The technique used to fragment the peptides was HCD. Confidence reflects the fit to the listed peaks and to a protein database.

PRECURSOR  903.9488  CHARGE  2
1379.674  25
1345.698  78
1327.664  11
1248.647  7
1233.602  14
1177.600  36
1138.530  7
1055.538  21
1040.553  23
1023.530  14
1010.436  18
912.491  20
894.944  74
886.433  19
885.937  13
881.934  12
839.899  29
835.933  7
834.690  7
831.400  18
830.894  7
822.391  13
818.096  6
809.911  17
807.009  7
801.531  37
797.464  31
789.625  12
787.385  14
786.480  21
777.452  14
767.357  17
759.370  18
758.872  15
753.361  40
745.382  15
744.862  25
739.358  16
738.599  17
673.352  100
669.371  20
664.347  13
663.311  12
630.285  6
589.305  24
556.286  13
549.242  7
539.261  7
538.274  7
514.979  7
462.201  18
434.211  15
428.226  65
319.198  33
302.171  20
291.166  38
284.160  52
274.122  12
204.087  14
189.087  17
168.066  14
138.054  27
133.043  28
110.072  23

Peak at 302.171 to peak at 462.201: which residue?
The gap amounts to 160.030; the matching residue is cysteine (C) with carbamidomethylation at residue mass 160.031.

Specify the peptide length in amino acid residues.
Peptide length = 16 residues.

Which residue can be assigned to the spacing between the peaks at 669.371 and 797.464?
The spacing comes out at 128.093. That corresponds to lysine (K), residue mass 128.095.

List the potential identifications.
TSLC[+57.0215]PAHQDKLQHGSK (confidence 0.99)

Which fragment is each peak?
110.072 (imm(H)) | 133.043 (imm(C(cam))) | 189.087 (b2) | 274.122 (internal-LC[+57.0215]) | 284.160 (b3-H2O) | 291.166 (y3) | 302.171 (b3) | 428.226 (y4) | 462.201 (b4) | 538.274 (y5-H2O) | 539.261 (y5-NH3) | 549.242 (internal-PAHQD) | 556.286 (y5) | 589.305 (y10++) | 630.285 (b6) | 664.347 (y12-H2O++) | 669.371 (y6) | 673.352 (y12++) | 739.358 (a7) | 744.862 (y13-NH3++) | 753.361 (y13++) | 758.872 (b13++) | 759.370 (b13++ isotope) | 767.357 (b7) | 787.385 (b14++) | 797.464 (y7) | 809.911 (y14++) | 822.391 (b15-NH3++) | 830.894 (b15++) | 894.944 (p-H2O++) | 912.491 (y8) | 1010.436 (b9) | 1023.530 (y9-NH3) | 1040.553 (y9) | 1138.530 (b10) | 1177.600 (y10) | 1233.602 (b11-H2O) | 1248.647 (y11) | 1345.698 (y12) | 1379.674 (b12)